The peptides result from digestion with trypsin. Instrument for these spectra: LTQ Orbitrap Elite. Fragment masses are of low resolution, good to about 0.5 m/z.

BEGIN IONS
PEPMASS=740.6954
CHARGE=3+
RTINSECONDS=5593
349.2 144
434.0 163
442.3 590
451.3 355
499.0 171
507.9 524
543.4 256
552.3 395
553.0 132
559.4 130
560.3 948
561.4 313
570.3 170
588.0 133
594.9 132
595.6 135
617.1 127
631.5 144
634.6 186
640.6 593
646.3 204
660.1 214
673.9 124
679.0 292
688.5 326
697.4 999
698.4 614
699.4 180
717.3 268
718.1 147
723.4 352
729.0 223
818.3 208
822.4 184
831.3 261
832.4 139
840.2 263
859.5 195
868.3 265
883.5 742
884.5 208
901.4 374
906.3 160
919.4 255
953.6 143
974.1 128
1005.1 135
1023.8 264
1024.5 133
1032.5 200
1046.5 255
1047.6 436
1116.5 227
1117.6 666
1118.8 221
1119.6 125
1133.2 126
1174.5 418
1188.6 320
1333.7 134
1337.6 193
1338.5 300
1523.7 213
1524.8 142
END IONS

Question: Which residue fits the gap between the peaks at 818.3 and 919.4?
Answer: Here the gap is 101.1, a match for threonine (T) with its residue mass of 101.0.

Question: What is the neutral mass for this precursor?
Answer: Take the m/z, subtract 1.00728, multiply what remains by 3, and you get 2219.064 Da.

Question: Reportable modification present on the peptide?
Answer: Yes, this peptide carries carbamidomethylation on C2.

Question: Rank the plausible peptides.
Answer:
- RC(cam)EEAATTIAAYWHGTQVR	99%

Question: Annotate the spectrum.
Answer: 697.4 = y6, 560.3 = y5, 883.5 = y7, 1117.6 = y9, 442.3 = y7^2+, 507.9 = b9-H2O^2+, 1174.5 = b11, 552.3 = b10^2+, 1188.6 = y10, 561.4 = y5 isotope, 717.3 = b6, 1023.8 = b18^2+ or y18-H2O^2+, 831.3 = b14^2+, 543.4 = y5-NH3 or b10-H2O^2+, 1046.5 = y8, 919.4 = b8, 1523.7 = b13, 818.3 = b7, 884.5 = y7 isotope, 646.3 = b5, 1032.5 = b9 or y18^2+, 859.5 = b15^2+, 1337.6 = b12, 349.2 = y6^2+, 1524.8 = b13 isotope, 588.0 = b11^2+, 594.9 = y10^2+, 559.4 = y9^2+, 974.1 = b17^2+

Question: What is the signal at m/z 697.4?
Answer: m/z 697.4, ion y6, the last 6 residues (HGTQVR), charge 1+.

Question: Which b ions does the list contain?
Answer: b5, b6, b7, b8, b10, b11, b12, b13, b14, b15 and b17.

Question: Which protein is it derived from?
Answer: Unconventional myosin-Ib (MYO1B, A0A8C0SSU8), residues 778 to 796.

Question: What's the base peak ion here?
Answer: m/z 697.4, ion y6, the last 6 residues (HGTQVR), charge 1+.